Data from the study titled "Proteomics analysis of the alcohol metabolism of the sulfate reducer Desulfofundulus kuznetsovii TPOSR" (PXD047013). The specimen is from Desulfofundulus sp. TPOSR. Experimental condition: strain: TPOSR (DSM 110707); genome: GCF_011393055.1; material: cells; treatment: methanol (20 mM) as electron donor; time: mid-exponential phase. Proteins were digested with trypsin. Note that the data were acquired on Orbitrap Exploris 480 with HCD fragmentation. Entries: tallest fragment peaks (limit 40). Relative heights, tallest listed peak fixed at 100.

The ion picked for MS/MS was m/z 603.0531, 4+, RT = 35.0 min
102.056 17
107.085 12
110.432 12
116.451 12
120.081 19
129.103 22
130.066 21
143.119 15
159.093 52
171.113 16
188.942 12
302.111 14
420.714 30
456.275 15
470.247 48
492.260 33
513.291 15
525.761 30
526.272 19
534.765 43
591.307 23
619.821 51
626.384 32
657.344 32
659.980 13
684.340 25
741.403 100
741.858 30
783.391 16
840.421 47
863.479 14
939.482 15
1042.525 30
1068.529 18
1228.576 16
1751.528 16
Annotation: y4+ = 492.260 | y7+ = 783.391 | y8+ = 840.421 | y8++ = 420.714 | y9+ = 939.482 | y9++ = 470.247 | y10+ = 1068.529 | y10++ = 534.765 | y11++ = 591.307 | y12++ = 619.821 | y13++ = 684.340 | y14++ = 741.858 | b3+ = 456.275 | b4+ = 513.291 | b5+ = 626.384 | b6+ = 741.403 | b8+ = 1042.525 | b10+ = 1228.576 | y10-H2O++ = 525.761 | int LG-CO = 143.119 | int LG = 171.113 | Imm-E = 102.056 | Imm-W = 159.093
Leading candidate: RWLGLDWDEGIEVGGPHGPYR (firm)
Elemental formula: C110H157N31O31
Precursor error: +7.1 ppm
Explained intensity: 77%
Cleavages seen: 13 of 20
Source protein: Glutamate--tRNA ligase (gltX, A0A1M6G3F8)
Residues: 63-83
Precursor neutral mass: 2408.183 Da